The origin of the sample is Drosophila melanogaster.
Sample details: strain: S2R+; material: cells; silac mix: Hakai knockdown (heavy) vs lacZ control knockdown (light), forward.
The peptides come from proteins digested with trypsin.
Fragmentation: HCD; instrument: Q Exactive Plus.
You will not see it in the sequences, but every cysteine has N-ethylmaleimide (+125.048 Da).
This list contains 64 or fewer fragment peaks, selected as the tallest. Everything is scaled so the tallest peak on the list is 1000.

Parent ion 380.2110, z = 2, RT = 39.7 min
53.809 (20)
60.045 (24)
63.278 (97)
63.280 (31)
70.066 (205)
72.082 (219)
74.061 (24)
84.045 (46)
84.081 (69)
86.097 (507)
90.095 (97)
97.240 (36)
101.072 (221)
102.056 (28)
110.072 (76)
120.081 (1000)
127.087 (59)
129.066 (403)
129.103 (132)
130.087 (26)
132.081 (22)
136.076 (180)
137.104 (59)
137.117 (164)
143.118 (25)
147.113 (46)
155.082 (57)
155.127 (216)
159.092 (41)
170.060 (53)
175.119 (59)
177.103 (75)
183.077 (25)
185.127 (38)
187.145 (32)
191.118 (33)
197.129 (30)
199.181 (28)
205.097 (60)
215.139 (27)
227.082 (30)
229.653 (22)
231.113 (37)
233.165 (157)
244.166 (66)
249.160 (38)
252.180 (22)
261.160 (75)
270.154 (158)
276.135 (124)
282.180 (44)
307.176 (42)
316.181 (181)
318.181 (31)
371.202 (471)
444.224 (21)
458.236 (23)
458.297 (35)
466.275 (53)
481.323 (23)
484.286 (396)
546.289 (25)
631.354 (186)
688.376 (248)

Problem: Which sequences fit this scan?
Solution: AGFLTDK(+8) [99%]

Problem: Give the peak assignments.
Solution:
120.081	F immonium
86.097	L/I immonium
371.202	y3
129.066	b2
484.286	y4
688.376	y6
101.072	a2
155.127	y1
631.354	y5
316.181	y5++
137.117	y1-H2O
270.154	y2
233.165	int FL-CO
276.135	b3
261.160	int FL
177.103	int GF-CO
205.097	int GF
466.275	y4-H2O
307.176	y5-H2O++
187.145	int LT-CO
318.181	int GFL
197.129	int LT-H2O
215.139	int LT
74.061	T immonium

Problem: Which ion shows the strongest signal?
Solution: m/z 120.081 is F immonium: the immonium ion of phenylalanine.

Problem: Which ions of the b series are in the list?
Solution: b2 and b3.

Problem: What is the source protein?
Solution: Programmed cell death protein 4 (Pdcd4, Q9VY91), residues 472 to 478.